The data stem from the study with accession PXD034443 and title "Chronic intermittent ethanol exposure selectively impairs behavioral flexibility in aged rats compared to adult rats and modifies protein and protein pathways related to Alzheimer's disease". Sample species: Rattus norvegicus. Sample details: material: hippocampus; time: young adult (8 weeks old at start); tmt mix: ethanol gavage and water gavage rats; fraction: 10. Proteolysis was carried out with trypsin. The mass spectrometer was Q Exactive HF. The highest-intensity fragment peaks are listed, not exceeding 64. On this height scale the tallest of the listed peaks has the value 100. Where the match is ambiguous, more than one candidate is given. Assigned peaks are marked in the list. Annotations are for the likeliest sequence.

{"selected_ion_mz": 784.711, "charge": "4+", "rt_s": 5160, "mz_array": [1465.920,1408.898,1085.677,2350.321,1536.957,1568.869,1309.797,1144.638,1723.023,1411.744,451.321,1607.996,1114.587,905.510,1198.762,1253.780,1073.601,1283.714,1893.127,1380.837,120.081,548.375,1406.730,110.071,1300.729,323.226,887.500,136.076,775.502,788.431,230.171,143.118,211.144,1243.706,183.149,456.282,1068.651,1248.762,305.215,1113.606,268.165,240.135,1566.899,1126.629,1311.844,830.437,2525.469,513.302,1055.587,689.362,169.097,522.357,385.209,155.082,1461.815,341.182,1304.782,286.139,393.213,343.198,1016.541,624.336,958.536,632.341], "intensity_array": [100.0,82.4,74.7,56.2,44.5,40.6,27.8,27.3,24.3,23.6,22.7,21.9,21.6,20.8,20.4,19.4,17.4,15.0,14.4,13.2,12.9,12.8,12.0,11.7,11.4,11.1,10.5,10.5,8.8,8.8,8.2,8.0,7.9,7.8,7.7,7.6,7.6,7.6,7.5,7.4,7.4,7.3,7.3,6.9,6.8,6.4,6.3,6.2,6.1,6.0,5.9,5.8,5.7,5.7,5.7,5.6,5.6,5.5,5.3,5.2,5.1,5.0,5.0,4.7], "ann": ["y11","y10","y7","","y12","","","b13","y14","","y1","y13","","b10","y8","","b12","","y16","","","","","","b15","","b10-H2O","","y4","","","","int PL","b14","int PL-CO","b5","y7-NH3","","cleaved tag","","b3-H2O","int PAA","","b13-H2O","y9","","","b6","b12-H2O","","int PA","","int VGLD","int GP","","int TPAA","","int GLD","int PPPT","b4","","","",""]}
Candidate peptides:
1) LTAGLGPPPTPAAVGLDAAGPLLPGRPQVK[+304.2071] - secure, 99%
Molecular formula: C137[13C]7H240N36[15N]2O39
Calculated mass: 3134.8140 Da
Explained intensity: 62%
Backbone bonds with an ion: 18 of 29
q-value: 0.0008
Protein match: Carboxypeptidase D (Cpd, Q9JHW1)
Taxon: Rattus norvegicus